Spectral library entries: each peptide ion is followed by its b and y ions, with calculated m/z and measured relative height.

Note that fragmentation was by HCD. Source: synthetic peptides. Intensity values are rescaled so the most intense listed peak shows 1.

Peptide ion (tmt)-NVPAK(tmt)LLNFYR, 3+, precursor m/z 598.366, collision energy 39
```
175.119|0.650 y1
338.182|0.060 y2
344.213|0.740 b1
443.282|0.540 b2
484.818|0.580 b5(2+)
485.251|0.060 y3
541.360|0.470 b6(2+)
591.863|0.060 y7(2+)
597.902|0.500 b7(2+)
599.294|0.080 y4
611.371|0.040 b4
627.382|0.040 y8(2+)
654.924|0.840 b8(2+)
675.908|1.000 y9(2+)
712.378|0.110 y5
725.443|0.220 y10(2+)
728.458|0.280 b9(2+)
809.990|0.200 b10(2+)
825.462|0.070 y6
1350.810|0.050 y9
```

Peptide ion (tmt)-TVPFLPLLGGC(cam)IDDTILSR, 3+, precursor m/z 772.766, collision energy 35
```
175.119|0.080 y1
262.151|0.060 y2
331.218|0.050 b1
375.235|0.060 y3
430.286|0.360 b2
488.319|0.030 y4
589.367|0.190 y5
674.407|0.500 b4
704.394|0.130 y6
765.403|0.030 y14(2+)
787.492|1.000 b5
819.421|0.210 y7
932.505|0.130 y8
997.628|0.190 b7
1092.535|0.100 y9
1110.712|0.040 b8
1149.557|0.160 y10
1206.578|0.630 y11
1319.662|0.160 y12
1432.746|0.040 y13
1529.799|0.090 y14
```

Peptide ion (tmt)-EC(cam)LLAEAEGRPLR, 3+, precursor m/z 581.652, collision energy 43
```
175.119|0.790 y1
193.132|0.040 y3(2+)
271.182|0.040 y4(2+)
288.203|0.040 y2
299.693|0.460 y5(2+)
359.213|0.300 b1
385.256|0.370 y3
399.733|0.350 y7(2+)
519.243|1.000 b2
598.378|0.070 y5
612.857|0.050 y11(2+)
632.328|0.840 b3
679.850|0.080 b10(2+)
692.872|0.160 y12(2+)
728.377|0.060 b11(2+)
745.412|0.470 b4
798.458|0.090 y7
816.449|0.340 b5
927.501|0.080 y8
945.491|0.180 b6
998.538|0.080 y9
1016.528|0.050 b7
1111.622|0.060 y10
```

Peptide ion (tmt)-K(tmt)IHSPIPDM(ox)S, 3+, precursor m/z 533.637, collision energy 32
```
106.050|0.020 y1
253.085|0.100 y2
350.760|0.010 b2(2+)
368.112|0.040 y3
419.289|0.120 b3(2+)
462.805|0.260 b4(2+)
465.165|0.230 y4
511.332|0.180 b5(2+)
567.874|1.000 b6(2+)
587.428|0.010 b1
673.913|0.240 b8(2+)
700.512|0.010 b2
837.571|0.010 b3
924.603|0.010 b4
```

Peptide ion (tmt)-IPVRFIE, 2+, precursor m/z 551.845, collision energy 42
```
148.060|0.080 y1
261.145|0.060 y2
343.254|1.000 b1
348.242|0.570 b4(2+)
421.776|0.130 b5(2+)
440.307|0.050 b2
478.318|0.060 b6(2+)
539.375|0.200 b3
564.314|0.070 y4
663.382|0.030 y5
760.435|0.830 y6
```

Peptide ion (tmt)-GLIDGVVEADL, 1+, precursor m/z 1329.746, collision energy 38
```
247.129|0.020 y2
287.192|0.390 b1
400.276|0.750 b2
513.360|0.300 b3
628.387|1.000 b4
685.408|0.830 b5
784.477|0.480 b6
883.545|0.180 b7
1012.588|0.150 b8
1083.625|0.020 b9
1198.652|0.060 b10
```

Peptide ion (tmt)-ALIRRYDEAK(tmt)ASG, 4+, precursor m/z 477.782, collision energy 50
```
163.071|0.613 y2
280.531|0.177 b5(3+)
301.207|0.903 b1
342.242|0.129 b4(2+)
373.228|0.968 b7(3+)
414.291|1.000 b2
416.242|0.048 b8(3+)
420.292|0.081 b5(2+)
501.824|0.129 b6(2+)
527.375|0.339 b3
559.338|0.339 b7(2+)
591.366|0.129 y4
623.859|0.065 b8(2+)
659.377|0.323 b9(2+)
662.403|0.081 y5
683.477|0.065 b4
791.446|0.065 y6
1317.748|0.081 b9
```

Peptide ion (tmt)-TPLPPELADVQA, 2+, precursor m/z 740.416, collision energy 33
```
218.114|0.150 y2
317.182|0.010 y3
331.218|0.090 b1
541.355|1.000 b3
638.407|0.070 b4
864.503|0.480 b6
939.478|0.030 y9
977.587|0.090 b7
1048.624|0.060 b8
1163.651|0.410 b9
1262.719|0.080 b10
```

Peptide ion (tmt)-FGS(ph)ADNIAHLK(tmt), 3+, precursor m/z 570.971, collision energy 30
```
313.713|1.000 y3(2+)
349.232|0.440 y4(2+)
376.276|0.770 y1
377.239|0.020 b1
405.774|0.100 y5(2+)
434.260|0.020 b2
462.795|0.360 y6(2+)
489.360|0.940 y2
520.309|0.030 y7(2+)
555.827|0.170 y8(2+)
601.258|0.010 b3
611.776|0.260 b9(2+)
626.419|0.760 y3
668.318|0.070 b10(2+)
697.456|0.310 y4
787.323|0.100 b5
810.540|0.010 y5
901.365|0.290 b6
1014.450|0.080 b7
1085.487|0.160 b8
```